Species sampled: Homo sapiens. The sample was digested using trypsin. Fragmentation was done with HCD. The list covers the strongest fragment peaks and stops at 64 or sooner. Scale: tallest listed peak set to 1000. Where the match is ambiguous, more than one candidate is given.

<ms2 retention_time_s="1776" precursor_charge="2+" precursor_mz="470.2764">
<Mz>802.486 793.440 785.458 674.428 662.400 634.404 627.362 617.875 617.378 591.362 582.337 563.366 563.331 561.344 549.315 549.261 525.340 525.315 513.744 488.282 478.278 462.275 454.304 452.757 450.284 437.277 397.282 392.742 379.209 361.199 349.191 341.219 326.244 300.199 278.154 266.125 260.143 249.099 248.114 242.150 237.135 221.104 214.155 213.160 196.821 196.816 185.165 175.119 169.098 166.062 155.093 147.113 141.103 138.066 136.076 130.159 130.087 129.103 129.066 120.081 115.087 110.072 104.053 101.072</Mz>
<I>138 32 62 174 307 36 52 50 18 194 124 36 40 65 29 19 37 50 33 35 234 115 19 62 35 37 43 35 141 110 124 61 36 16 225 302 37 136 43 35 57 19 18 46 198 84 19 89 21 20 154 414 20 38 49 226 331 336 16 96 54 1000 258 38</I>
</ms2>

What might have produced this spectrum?
HQLVLAMK
P(correct): 99%
Next best: none

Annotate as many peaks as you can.
147.113 [y1 +K], 278.154 [y2 +M], 349.191 [y3 +A], 462.275 [y4 +L], 561.344 [y5 +V], 674.428 [y6 +L], 802.486 [y7 +Q], 266.125 [b2 +HQ], 379.209 [b3 +L], 478.278 [b4 +V], 591.362 [b5 +L], 662.400 [b6 +A], 793.440 [b7 +M], 129.103 [y1-H2O], 130.087 [y1-NH3], 260.143 [y2-H2O], 785.458 [y7-NH3], 248.114 [b2-H2O], 249.099 [b2-NH3], 361.199 [b3-H2O], 450.284 [a4], 563.366 [a5], 634.404 [a6], 185.165 [internal-LV-CO], 213.160 [internal-LV], 214.155 [internal-QL-CO], 242.150 [internal-QL], 326.244 [internal-LVL], 341.219 [internal-QLV], 397.282 [internal-LVLA], 454.304 [internal-QLVL], 101.072 [imm Q], 104.053 [imm M], 110.072 [imm H]

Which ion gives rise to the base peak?
The ion imm H gives the peak at m/z 110.072; it corresponds to the immonium ion of histidine.